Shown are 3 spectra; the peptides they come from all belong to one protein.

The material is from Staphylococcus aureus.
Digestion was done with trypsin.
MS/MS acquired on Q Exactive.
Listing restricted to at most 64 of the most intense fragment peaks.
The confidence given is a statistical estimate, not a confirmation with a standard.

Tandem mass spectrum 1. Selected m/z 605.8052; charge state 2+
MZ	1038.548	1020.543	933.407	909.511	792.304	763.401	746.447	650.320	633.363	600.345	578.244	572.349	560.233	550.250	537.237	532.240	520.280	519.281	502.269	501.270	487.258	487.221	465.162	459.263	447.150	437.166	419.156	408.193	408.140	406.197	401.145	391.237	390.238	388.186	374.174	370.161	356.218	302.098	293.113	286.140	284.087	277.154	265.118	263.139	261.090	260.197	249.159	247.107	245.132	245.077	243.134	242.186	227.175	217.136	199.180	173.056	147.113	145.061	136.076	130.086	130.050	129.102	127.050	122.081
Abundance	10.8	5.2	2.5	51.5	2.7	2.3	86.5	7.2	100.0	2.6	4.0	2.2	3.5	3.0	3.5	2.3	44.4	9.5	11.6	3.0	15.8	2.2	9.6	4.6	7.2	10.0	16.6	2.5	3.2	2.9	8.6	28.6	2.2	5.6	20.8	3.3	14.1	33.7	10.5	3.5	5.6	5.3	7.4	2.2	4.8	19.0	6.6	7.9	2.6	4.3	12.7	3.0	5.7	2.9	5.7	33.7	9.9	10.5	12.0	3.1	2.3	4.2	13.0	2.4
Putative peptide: GDEYIIEMLK
Conf.: 99%
Identified fragments: y1 (147.11) | y2 (260.20) | y3 (391.24) | y4 (520.28) | y5 (633.36) | y6 (746.45) | y7 (909.51) | y8 (1038.55) | b2 (173.06) | b3 (302.10) | b4 (465.16) | b5 (578.24) | y1-18 (129.10) | y1-17 (130.09) | y2-18 (242.19) | y4-18 (502.27) | y8-18 (1020.54) | b3-18 (284.09) | b4-18 (447.15) | b5-18 (560.23) | b8-18 (933.41) | a2 (145.06) | a4 (437.17) | a5 (550.25) | int. II-28 (199.18) | int. ML-28 (217.14) | int. II (227.18) | int. IE (243.13) | int. DE (245.08) | int. ML (245.13) | int. YI-28 (249.16) | int. EM (261.09) | int. EY-28 (265.12) | int. YI (277.15) | int. EY (293.11) | int. IIE (356.22) | int. IEM (374.17) | int. EYI-18 (388.19) | int. YII (390.24) | int. EYI (406.20) | int. DEY (408.14) | int. IIEM (487.26) | int. EYII (519.28) | immonium Y (136.08)

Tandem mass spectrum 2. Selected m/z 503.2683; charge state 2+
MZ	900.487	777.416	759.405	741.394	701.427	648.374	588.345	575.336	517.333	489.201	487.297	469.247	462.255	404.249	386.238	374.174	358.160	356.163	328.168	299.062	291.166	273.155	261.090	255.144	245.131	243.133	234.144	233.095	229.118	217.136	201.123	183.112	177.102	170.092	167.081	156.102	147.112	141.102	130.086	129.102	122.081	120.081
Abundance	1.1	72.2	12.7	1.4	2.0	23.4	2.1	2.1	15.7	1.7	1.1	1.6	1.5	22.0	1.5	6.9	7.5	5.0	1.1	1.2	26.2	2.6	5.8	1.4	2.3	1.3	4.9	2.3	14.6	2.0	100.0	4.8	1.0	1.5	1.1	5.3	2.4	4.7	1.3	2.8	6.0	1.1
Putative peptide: DIEMLLGSK
Conf.: 99%
Identified fragments: y1 (147.11) | y2 (234.14) | y3 (291.17) | y4 (404.25) | y5 (517.33) | y6 (648.37) | y7 (777.42) | b2 (229.12) | b3 (358.16) | b4 (489.20) | y1-18 (129.10) | y1-17 (130.09) | y3-18 (273.16) | y4-18 (386.24) | y7-18 (759.41) | a2 (201.12) | int. ML-28 (217.14) | int. EM-28 (233.10) | int. IE (243.13) | int. ML (245.13) | int. EM (261.09) | int. IEM-18 (356.16) | int. IEM (374.17)

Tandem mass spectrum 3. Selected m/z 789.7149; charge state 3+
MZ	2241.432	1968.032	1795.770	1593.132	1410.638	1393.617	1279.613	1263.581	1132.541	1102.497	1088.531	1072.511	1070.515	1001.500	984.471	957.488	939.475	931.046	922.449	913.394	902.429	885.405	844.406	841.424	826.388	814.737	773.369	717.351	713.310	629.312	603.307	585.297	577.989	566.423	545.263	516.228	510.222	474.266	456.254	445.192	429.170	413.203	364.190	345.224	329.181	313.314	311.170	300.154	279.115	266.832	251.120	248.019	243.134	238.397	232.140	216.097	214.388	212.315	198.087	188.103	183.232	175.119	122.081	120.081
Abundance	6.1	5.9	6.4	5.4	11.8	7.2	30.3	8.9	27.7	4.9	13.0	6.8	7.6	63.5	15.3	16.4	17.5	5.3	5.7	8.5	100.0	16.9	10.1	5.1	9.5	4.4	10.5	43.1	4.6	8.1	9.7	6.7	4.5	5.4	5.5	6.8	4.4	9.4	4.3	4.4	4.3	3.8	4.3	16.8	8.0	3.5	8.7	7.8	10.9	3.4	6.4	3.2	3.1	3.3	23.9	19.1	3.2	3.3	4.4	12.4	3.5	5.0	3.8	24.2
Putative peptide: NTLSEIDAIMFMVNANEEIGR
Conf.: 99%
Identified fragments: y1 (175.12) | y2 (232.14) | y3 (345.22) | y4 (474.27) | y5 (603.31) | y6 (717.35) | y8 (902.43) | y9 (1001.50) | y10 (1132.54) | y11 (1279.61) | y12 (1410.64) | b2 (216.10) | b3 (329.18) | b7 (773.37) | b8 (844.41) | b9 (957.49) | b10 (1088.53) | y4-18 (456.25) | y5-18 (585.30) | y8-17 (885.41) | y9-17 (984.47) | y12-17 (1393.62) | b2-18 (198.09) | b3-18 (311.17) | b8-18 (826.39) | b9-18 (939.48) | b10-18 (1070.52) | a2 (188.10) | int. EI (243.13) | int. MF-28 (251.12) | int. MF (279.12) | int. IDA (300.15) | int. NANE (429.17) | int. SEID (445.19) | immonium F (120.08)

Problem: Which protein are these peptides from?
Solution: GTPase Era (era, P64084).

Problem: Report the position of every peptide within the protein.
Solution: NTLSEIDAIMFMVNANEEIGR (81-101), GDEYIIEMLK (102-111), DIEMLLGSK (261-269).

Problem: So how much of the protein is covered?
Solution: Sequence coverage is 13% (40 of 299 residues).